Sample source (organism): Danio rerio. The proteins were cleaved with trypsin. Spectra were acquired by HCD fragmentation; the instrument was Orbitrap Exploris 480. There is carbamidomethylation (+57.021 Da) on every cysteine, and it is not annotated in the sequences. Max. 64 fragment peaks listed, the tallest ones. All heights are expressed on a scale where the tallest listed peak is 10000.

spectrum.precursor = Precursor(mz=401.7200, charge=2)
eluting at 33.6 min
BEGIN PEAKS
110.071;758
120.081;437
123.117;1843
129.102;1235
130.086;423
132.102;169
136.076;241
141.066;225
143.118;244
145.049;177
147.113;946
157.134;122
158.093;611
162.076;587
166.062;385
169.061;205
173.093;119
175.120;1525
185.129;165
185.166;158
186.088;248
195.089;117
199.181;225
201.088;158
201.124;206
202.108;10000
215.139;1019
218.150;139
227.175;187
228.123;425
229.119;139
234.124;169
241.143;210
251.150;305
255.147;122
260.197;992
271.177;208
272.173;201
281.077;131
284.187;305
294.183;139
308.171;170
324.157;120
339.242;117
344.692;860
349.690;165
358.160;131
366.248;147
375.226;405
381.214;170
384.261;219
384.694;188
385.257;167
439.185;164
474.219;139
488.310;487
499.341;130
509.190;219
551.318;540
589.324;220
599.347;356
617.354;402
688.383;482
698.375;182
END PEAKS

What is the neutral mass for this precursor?
801.425 Da, obtained as 2 × (m/z − 1.00728).

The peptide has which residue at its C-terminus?
Lysine [K].

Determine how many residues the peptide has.
Residues: 7.

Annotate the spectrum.
147.113 y1 +K, 260.197 y2 +L, 375.226 y3 +D, 488.310 y4 +I, 617.354 y5 +E, 688.383 y6 +A, 344.692 y6²⁺, 186.088 b2 +NA, 129.102 y1-H2O, 130.086 y1-NH3, 599.347 y5-H2O, 169.061 b2-NH3, 158.093 a2

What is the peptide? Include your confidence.
NAEIDLK
Confidence in the match: very high

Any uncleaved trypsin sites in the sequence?
It has none.